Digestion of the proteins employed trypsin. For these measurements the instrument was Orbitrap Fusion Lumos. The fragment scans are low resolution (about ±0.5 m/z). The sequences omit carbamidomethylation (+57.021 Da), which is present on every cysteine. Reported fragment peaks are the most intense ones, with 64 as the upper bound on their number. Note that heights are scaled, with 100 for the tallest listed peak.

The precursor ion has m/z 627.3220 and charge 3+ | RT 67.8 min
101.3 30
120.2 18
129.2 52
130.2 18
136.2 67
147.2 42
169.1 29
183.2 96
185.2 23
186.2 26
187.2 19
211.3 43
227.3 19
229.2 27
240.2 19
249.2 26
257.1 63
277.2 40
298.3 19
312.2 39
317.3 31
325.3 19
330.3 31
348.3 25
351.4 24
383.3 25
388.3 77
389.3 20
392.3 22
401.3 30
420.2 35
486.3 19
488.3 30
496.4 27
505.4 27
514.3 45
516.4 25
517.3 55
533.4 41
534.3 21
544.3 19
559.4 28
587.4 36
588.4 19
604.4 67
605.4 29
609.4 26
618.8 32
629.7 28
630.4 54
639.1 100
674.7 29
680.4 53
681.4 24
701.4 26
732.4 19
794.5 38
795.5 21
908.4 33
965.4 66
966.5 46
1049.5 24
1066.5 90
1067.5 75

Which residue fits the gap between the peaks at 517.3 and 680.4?
For a gap of 163.1, the match is tyrosine (Y), with residue mass 163.1.

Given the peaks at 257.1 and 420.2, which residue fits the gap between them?
The distance between the peaks is 163.1, which fits the residue mass of tyrosine (Y), 163.1.

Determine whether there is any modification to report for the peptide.
None to report.

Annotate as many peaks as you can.
147.2 is y1, 317.3 is y3, 388.3 is y4, 517.3 is y5, 680.4 is y6, 794.5 is y7, 908.4 is y8, 965.4 is y9, 1066.5 is y10, 639.1 is y12(2+), 674.7 is y13(2+), 257.1 is b3, 420.2 is b4, 604.4 is b6, 701.4 is b7, 351.4 is b7(2+), 1049.5 is y10-NH3, 240.2 is b3-NH3, 516.4 is b5-NH3, 229.2 is a3, 129.2 is b2 or y1-H2O, 136.2 is imm(Y), 389.3 is y4+i, 605.4 is b6+i, 681.4 is y6+i, 795.5 is y7+i, 966.5 is y9+i, 1067.5 is y10+i

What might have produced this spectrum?
AGQYLAPITGNNYEAGLK (0.99)